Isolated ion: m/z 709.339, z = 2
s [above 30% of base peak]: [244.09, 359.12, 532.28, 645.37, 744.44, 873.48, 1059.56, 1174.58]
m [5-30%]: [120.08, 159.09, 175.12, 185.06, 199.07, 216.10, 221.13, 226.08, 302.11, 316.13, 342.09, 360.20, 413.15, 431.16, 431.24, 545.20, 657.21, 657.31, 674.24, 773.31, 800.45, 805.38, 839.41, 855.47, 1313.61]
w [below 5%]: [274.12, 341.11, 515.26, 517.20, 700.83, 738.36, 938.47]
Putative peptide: NEDWEVITAGQR
ID confidence: 99%
PTMs: none | Calculated mass: 1416.6634 Da | Intensity explained: 91% | Backbone bonds with an ion: 9 of 11 | Precursor neutral mass: 1416.663 Da | Order taken from the database: N1-E2, G10-Q11
Matched peaks: 175.12: y1; 360.20: y3; 431.24: y4; 532.28: y5; 645.37: y6; 744.44: y7; 873.48: y8; 1059.56: y9; 1174.58: y10; 244.09: b2; 359.12: b3; 545.20: b4; 674.24: b5; 773.31: b6; 515.26: y5-NH3; 855.47: y8-H2O; 226.08: b2-H2O; 341.11: b3-H2O; 342.09: b3-NH3; 657.21: b5-NH3; 216.10: a2; 517.20: a4; 700.83: prec-NH3 2+; 274.12: int. DW-CO; 302.11: int. DW; 316.13: int. WE; 413.15: int. EDW-H2O; 431.16: int. EDW; 159.09: imm(W)

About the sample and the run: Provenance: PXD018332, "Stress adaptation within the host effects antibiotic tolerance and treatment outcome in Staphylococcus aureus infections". Sample organism: Staphylococcus aureus. The sample: extract: insoluble protein fraction, trypsin digest. Protein digestion was performed with trypsin. Acquisition was done on Q Exactive.